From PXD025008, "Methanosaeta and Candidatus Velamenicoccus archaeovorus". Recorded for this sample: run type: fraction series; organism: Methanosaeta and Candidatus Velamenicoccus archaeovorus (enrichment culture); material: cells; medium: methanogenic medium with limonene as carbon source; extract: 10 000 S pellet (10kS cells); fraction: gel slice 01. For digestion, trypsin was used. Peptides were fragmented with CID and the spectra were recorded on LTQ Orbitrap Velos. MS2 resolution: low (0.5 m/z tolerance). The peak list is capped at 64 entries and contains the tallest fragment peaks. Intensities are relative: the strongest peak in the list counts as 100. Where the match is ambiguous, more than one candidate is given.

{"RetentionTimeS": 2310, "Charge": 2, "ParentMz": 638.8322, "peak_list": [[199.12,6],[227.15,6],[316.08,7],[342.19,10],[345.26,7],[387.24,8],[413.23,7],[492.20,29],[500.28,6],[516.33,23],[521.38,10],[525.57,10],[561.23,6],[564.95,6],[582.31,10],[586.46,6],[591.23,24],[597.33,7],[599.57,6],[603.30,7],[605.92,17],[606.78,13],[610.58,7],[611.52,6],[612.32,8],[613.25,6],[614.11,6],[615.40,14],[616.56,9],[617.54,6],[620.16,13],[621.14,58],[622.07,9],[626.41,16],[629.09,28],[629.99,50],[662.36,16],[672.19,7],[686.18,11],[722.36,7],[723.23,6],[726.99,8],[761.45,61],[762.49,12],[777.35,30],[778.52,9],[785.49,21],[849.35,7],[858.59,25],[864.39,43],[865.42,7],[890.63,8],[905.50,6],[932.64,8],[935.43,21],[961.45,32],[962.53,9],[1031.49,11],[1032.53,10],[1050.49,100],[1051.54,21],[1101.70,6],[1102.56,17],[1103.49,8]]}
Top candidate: IIDASDAVM[+15.9949]VAR (prob. 99%)
Mods: oxidation on M9 | Calculated monoisotopic mass: 1275.6493 Da | Mass error: +0.4 ppm | Observed mass: 1275.650 Da | Order taken from the database: none
Labelled peaks: 345.26 (y3), 492.20 (y4), 591.23 (y5), 662.36 (y6), 777.35 (y7), 864.39 (y8), 935.43 (y9), 1050.49 (y10), 582.31 (y11²⁺), 227.15 (b2), 342.19 (b3), 413.23 (b4), 500.28 (b5), 615.40 (b6), 686.18 (b7), 785.49 (b8), 1031.49 (b10), 1102.56 (b11), 597.33 (b6-H2O), 199.12 (a2), 629.99 (parent-H2O²⁺), 778.52 (y7 13C), 865.42 (y8 13C), 1051.54 (y10 13C), 1103.49 (b11 13C)